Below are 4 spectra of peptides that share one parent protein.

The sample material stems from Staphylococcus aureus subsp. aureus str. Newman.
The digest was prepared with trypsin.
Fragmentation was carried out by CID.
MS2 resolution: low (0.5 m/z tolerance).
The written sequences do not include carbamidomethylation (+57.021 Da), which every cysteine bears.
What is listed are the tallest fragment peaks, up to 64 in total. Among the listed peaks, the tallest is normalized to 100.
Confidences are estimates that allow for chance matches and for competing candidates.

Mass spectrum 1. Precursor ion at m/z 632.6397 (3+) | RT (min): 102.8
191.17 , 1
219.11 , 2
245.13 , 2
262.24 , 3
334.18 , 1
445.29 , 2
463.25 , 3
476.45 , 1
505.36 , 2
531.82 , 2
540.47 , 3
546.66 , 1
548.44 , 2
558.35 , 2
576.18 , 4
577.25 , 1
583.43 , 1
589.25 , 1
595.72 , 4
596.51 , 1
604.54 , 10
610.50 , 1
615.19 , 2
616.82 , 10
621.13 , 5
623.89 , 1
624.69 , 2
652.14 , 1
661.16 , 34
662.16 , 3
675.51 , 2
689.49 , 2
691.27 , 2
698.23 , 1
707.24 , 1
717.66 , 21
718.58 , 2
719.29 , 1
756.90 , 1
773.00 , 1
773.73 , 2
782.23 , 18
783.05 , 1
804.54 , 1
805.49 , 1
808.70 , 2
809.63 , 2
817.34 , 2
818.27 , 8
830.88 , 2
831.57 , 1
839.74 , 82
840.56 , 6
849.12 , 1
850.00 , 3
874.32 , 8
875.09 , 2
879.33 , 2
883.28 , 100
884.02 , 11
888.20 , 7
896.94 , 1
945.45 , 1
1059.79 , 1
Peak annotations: 262.24 (y2+ +DK) | 540.47 (y9++) | 661.16 (y11++ +LQ) | 717.66 (y12++ +I) | 782.23 (y13++ +E) | 839.74 (y14++ +D) | 883.28 (y15++ +S) | 463.25 (b4+) | 576.18 (b5+ +I) | 817.34 (b7+ +LQ) | 818.27 (b14++) | 558.35 (b5-H2O+) | 604.54 (y5+ or y10++) | 874.32 (y15-H2O++ or y15-NH3++) | 577.25 (b5+ iso1)
Interpretation: MSDEILQQFEAVKDDK
Est. probability: 99%

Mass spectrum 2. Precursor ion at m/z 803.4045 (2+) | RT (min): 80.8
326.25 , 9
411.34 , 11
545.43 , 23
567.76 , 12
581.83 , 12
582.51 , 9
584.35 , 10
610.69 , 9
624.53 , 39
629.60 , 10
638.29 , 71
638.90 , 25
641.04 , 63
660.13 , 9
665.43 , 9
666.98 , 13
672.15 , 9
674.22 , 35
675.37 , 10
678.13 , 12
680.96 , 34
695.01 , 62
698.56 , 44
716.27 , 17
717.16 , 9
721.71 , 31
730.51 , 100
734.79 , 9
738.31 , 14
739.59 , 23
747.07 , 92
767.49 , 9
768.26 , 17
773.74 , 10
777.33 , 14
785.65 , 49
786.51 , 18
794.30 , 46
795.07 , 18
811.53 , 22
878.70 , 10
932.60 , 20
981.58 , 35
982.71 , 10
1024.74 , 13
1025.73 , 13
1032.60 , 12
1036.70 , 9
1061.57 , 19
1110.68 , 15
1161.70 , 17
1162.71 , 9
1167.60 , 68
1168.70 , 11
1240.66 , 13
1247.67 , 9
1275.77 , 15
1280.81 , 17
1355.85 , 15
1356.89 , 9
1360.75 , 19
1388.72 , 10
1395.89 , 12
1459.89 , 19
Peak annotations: 1024.74 (y8+) | 1240.66 (y10+ +TD) | 1355.85 (y11+ +D) | 734.79 (y12++ +L) | 738.31 (b6+) | 1032.60 (b8+ +FF) | 1161.70 (b9+ +E) | 1275.77 (b10+ +N) | 638.29 (b10++) | 1388.72 (b11+ +I) | 695.01 (b11++) | 1459.89 (b12+ +A) | 730.51 (b12++) | 794.30 (parent-H2O++) | 1162.71 (b9+ iso1) | 1356.89 (y11+ iso1)
Interpretation: HLDTDRFFENIAK
Est. probability: 99%

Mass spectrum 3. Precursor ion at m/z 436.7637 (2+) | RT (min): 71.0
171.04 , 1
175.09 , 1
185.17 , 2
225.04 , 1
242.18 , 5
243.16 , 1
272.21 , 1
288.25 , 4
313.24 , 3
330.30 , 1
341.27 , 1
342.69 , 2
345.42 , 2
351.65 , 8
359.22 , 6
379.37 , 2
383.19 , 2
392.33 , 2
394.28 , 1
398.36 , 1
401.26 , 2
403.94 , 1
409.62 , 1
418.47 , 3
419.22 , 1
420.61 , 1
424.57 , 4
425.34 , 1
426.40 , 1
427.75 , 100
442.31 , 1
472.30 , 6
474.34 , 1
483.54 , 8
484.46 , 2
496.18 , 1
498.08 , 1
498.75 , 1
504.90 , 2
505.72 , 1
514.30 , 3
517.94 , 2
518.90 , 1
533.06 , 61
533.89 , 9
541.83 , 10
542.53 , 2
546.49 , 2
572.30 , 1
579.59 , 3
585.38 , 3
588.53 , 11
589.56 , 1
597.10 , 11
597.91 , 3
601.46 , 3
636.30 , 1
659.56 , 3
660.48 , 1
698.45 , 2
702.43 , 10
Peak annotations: 288.25 (y2+ +LR) | 359.22 (y3+ +A) | 472.30 (y4+ +L) | 601.46 (y5+ +E) | 702.43 (y6+ +T) | 351.65 (y6++) | 514.30 (b5+) | 585.38 (b6+ +A) | 427.75 (parent-H2O++)
Interpretation: GLTELALR
Est. probability: 99%

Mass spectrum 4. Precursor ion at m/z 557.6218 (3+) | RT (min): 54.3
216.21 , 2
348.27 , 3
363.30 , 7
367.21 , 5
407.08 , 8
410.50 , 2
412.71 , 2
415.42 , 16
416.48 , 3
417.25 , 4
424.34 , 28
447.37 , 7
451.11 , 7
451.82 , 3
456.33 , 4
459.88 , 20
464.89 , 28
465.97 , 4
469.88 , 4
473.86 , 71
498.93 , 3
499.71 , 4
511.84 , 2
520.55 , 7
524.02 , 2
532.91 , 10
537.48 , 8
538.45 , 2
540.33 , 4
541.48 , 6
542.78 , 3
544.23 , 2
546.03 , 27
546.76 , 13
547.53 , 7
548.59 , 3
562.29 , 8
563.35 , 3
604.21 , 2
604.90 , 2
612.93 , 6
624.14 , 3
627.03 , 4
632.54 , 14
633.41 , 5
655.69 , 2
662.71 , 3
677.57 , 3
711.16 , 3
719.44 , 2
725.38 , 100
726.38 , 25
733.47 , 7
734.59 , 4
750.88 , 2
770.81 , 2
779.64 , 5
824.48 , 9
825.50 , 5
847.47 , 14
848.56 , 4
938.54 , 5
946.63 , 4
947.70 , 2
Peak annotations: 348.27 (y3+ +NSK) | 447.37 (y4+ +V) | 562.29 (y5+ +D) | 725.38 (y6+ +Y) | 824.48 (y7+ +V) | 938.54 (y8+ +N) | 469.88 (y8++) | 632.54 (b7+) | 733.47 (b8+ +T) | 367.21 (b8++) | 847.47 (b9+ +N) | 424.34 (b9++) | 946.63 (b10+ +V) | 473.86 (b10++) | 612.93 (b12++ +YD) | 719.44 (b14++ +VN) | 216.21 (y2-H2O+) | 415.42 (b9-H2O++) | 464.89 (b10-H2O++) | 563.35 (y5+ iso1) | 633.41 (b7+ iso1) | 726.38 (y6+ iso1) | 734.59 (b8+ iso1) | 825.50 (y7+ iso1) | 848.56 (b9+ iso1) | 947.70 (b10+ iso1)
Interpretation: VGHLPGATNVYDVNSK
Est. probability: 99%

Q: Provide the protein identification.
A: 5-methyltetrahydrofolate-homocysteine methyltransferase (metH, A0A0H3KAS5).

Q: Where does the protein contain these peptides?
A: HLDTDRFFENIAK (332-344), VGHLPGATNVYDVNSK (421-436), GLTELALR (437-444), MSDEILQQFEAVKDDK (543-558).

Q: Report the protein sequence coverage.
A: 53 out of 613 residues (9%).